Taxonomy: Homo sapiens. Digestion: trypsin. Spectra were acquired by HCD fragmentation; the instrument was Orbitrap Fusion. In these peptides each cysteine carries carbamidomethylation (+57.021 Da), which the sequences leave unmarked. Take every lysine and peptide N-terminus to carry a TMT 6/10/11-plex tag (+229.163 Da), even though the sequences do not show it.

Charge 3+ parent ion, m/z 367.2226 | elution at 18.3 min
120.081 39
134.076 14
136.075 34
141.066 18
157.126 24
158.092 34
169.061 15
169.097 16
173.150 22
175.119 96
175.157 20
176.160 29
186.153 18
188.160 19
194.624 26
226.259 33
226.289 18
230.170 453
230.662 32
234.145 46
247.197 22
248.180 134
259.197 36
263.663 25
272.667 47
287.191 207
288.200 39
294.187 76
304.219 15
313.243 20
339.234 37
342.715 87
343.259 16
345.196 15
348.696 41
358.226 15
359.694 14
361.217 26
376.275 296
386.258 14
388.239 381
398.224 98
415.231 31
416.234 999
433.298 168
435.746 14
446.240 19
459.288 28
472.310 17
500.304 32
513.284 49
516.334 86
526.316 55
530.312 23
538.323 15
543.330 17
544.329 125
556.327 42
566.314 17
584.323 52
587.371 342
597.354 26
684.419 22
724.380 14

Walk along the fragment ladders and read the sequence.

The 3+ precursor ion, m/z 367.2226, has neutral mass 1098.646 Da.

y series, C-terminal residue first, counted from water plus a proton (19.018):
y1 376.275: +357.257 = K(+229.16)
y2 433.298: +57.023 = G
y3 516.334: +83.036 = T(-18.01)
y4 587.371: +71.037 = A
y5 684.419: +97.048 = P
The gap from the last y ion to the whole peptide (MH+) is 415.23, which corresponds to perhaps W, or A + D, or E + G, after taking off the terminal +229.16 (order unknown)

b series, N-terminal end first, starting from the mass of a proton (1.007):
b1 287.191: +286.184 = G with the terminal +229.16
b2 416.234: +129.043 = E
b3 513.284: +97.050 = P
b4 584.323: +71.039 = A
b 724.380: +140.057 = a stretch of undetermined residues
Last b ion to MH+ minus water: 357.26 = K(+229.16)

The assignment is GEPAT[-18.0106]GK, and calculation gives its mass as 1098.644 Da.

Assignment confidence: 90%
Ions assigned:
- 376.275: y1
- 433.298: y2
- 516.334: y3
- 587.371: y4
- 294.187: y4^2+
- 684.419: y5
- 342.715: y5^2+
- 287.191: b1
- 416.234: b2
- 513.284: b3
- 584.323: b4
- 724.380: b6
- 398.224: b2-H2O
- 566.314: b4-H2O
- 259.197: a1
- 388.239: a2
- 556.327: a4
- 361.217: parent-H2O^3+
- 141.066: internal T[-18.0106]G
- 169.097: internal PA
- 230.170: whole tag